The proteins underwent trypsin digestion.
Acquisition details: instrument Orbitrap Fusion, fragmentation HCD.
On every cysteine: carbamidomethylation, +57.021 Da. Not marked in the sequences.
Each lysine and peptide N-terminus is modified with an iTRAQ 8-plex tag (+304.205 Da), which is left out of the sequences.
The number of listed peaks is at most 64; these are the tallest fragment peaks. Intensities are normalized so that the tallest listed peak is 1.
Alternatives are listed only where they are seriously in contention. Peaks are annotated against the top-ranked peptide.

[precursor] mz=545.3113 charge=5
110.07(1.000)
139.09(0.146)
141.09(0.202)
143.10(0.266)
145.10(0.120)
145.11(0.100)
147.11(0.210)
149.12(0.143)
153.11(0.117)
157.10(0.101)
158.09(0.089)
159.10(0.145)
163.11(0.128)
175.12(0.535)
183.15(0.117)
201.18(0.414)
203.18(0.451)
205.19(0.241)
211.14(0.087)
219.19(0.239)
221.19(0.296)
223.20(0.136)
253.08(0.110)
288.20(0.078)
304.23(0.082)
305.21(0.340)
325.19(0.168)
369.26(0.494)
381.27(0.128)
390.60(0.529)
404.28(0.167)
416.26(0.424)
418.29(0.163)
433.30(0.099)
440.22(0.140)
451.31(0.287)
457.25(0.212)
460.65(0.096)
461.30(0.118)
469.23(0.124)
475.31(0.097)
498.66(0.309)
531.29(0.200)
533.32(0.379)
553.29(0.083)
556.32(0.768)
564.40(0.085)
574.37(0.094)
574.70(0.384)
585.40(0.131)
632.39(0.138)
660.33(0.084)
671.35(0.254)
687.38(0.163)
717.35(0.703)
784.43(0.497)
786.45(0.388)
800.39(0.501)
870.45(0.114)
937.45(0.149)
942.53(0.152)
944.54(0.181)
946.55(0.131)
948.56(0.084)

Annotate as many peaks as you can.
imm. H 110.07 | y1-NH3 158.09 | y1 175.12 | y2 288.20 | int. PLN 325.19 | b1 2+ 369.26 | b2 3+ 390.60 | y3 416.26 | b4 3+ 460.65 | b5 3+ 498.66 | y4 531.29 | int. PLNID 553.29 | b7 3+ 574.70 | b2 2+ 585.40 | y5 660.33 | y6 717.35 | y7-CH4SO 800.39 | y8-CH4SO 937.45

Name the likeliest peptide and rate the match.
KKPLNIDHM[Oxidation]GEDQLR, secure, 99%

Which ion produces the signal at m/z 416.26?
m/z 416.26 = y3; the last 3 residues (QLR), charge 1+.

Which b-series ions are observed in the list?
b1, b2, b4, b5 and b7.

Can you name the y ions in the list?
y1, y2, y3, y4, y5 and y6.

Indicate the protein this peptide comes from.
Troponin T, slow skeletal muscle (TNNT1, Q75ZZ6), residues 190 to 204.